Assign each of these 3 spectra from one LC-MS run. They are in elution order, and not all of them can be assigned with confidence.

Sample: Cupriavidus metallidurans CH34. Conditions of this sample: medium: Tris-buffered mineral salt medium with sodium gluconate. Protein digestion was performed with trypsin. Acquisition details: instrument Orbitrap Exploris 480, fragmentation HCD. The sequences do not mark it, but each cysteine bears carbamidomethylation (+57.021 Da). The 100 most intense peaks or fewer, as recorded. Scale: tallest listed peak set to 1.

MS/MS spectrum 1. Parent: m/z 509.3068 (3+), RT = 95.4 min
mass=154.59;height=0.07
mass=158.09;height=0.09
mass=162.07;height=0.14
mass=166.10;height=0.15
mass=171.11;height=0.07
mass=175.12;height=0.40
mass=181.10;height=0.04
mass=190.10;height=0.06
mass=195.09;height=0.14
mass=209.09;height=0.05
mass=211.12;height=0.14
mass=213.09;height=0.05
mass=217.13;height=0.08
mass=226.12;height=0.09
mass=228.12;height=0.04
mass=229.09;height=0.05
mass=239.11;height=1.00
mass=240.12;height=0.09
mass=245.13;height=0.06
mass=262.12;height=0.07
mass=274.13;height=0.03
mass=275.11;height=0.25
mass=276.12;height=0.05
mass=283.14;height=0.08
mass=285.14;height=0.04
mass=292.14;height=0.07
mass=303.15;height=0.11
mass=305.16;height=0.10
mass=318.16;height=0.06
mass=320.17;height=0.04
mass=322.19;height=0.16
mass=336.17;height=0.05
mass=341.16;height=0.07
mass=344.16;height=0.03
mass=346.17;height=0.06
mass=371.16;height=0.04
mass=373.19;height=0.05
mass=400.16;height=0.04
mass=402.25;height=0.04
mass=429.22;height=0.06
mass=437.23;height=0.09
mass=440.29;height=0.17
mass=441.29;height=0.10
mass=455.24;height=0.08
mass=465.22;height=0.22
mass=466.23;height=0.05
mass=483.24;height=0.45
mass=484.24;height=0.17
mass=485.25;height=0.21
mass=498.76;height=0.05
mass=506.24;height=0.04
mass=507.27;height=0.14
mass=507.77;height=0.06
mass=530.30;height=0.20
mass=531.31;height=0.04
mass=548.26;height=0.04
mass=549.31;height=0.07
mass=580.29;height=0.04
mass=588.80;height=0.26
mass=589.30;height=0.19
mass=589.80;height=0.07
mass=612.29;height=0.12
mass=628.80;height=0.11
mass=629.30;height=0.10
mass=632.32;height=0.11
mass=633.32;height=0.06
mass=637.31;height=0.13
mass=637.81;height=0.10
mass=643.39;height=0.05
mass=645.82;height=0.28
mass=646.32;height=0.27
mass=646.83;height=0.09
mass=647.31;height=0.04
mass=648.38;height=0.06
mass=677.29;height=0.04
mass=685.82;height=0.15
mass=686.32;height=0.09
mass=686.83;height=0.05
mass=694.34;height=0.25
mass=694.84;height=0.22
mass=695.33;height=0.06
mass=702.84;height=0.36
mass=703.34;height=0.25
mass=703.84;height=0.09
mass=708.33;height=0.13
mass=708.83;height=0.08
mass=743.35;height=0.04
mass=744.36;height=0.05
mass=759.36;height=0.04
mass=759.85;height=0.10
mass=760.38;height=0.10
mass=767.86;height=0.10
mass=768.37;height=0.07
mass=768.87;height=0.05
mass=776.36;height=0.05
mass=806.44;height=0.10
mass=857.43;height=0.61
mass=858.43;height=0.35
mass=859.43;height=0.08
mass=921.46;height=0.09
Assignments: [(175.12, "y1"), (402.25, "y4"), (530.30, "y6"), (643.39, "y7"), (171.11, "b2"), (158.09, "y1-NH3"), (531.31, "y6 iso1")]
Possible sequences: {"VAIVTGGATLIGAGVAR": "60%"}

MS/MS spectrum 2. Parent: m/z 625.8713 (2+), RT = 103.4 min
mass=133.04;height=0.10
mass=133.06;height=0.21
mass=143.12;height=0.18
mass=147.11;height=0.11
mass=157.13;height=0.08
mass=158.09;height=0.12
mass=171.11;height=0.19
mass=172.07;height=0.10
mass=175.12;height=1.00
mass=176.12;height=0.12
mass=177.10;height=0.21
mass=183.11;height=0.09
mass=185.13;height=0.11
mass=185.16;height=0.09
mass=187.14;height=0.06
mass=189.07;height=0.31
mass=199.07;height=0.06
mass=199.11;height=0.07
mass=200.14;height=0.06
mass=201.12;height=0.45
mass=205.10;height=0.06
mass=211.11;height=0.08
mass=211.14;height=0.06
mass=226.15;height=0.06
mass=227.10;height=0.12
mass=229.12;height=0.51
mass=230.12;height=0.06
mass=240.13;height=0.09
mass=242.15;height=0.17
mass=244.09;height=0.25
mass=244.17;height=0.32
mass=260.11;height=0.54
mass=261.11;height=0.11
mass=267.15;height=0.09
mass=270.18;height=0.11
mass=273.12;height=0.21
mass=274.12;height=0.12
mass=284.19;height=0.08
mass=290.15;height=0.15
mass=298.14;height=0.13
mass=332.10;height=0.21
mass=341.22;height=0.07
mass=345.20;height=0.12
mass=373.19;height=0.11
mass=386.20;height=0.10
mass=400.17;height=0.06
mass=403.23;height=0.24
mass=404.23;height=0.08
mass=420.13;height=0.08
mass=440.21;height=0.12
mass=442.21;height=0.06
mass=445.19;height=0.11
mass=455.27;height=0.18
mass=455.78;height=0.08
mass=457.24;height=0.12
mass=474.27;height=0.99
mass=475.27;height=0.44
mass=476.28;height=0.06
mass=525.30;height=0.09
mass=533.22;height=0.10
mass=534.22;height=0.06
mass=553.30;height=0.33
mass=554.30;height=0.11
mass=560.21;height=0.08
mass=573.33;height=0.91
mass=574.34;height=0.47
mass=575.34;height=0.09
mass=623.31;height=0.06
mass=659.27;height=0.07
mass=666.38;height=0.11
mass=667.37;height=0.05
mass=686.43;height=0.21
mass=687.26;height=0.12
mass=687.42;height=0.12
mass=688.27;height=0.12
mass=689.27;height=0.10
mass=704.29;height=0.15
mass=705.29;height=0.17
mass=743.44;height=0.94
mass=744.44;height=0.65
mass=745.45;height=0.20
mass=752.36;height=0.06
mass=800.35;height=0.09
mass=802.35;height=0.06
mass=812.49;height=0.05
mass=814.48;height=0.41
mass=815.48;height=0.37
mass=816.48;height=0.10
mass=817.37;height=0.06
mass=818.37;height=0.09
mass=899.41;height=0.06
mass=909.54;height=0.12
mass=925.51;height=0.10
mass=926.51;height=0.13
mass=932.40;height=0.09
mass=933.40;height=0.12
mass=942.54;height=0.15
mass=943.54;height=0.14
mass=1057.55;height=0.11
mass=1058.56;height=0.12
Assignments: [(147.11, "y1"), (244.17, "y2"), (812.49, "y8"), (909.54, "y9"), (455.27, "y9 2+"), (229.12, "b2"), (226.15, "y2-H2O"), (211.11, "b2-H2O"), (201.12, "a2"), (230.12, "b2 iso1")]
Possible sequences: {"EVLPEAAALIPK": "75%"}

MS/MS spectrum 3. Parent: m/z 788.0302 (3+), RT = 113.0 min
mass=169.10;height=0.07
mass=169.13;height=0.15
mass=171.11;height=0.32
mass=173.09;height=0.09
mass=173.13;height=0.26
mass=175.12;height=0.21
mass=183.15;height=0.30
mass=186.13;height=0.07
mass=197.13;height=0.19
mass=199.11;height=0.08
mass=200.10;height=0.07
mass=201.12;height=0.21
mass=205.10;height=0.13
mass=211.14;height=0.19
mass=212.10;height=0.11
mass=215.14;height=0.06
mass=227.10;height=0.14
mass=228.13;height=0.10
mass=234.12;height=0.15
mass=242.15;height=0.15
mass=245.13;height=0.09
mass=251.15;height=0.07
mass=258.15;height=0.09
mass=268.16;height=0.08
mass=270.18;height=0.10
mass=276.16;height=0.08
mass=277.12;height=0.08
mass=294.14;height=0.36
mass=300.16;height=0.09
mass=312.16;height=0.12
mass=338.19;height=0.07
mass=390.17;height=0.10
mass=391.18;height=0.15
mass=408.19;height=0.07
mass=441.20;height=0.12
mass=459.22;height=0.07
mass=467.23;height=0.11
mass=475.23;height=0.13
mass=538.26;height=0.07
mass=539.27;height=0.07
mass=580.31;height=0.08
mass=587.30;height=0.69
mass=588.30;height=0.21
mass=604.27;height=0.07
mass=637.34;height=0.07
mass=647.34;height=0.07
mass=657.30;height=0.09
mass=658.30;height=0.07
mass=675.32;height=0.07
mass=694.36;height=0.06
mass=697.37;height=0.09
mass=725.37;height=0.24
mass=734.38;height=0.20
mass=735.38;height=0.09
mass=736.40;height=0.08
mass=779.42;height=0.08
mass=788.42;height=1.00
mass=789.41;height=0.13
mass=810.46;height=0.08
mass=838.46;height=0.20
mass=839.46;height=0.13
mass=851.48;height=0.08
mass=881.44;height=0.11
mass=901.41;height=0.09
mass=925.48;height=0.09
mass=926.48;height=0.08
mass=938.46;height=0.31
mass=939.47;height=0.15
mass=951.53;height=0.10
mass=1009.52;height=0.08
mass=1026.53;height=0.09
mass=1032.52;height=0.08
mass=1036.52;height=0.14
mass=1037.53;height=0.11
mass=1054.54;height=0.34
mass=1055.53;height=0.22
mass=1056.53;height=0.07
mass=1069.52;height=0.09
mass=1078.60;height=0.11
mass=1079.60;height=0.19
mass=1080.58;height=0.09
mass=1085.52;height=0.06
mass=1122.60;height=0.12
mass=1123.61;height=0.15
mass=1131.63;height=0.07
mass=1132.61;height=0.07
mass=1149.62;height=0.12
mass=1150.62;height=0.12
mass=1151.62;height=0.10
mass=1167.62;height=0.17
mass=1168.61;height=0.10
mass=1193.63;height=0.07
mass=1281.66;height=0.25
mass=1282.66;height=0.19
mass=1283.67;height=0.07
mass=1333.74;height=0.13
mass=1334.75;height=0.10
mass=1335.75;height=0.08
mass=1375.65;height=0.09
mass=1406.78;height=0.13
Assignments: [(276.16, "y2"), (391.18, "y3"), (587.30, "y5"), (734.38, "y6"), (881.44, "y7"), (938.46, "y8"), (1069.52, "y9"), (173.09, "b2"), (604.27, "b6"), (675.32, "b7"), (901.41, "b9"), (258.15, "y2-H2O"), (268.16, "b3-H2O"), (657.30, "b7-H2O"), (658.30, "b7-NH3"), (588.30, "y5 iso1"), (735.38, "y6 iso1")]
Possible sequences: {"ATIGNM(+15.99)APEYGATMGFFPVDEK": "99%"}
Modifications: oxidation on M6
Elemental formula: C105H156N24O34S2
Matched intensity: 19%
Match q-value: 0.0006
Organism: Cupriavidus metallidurans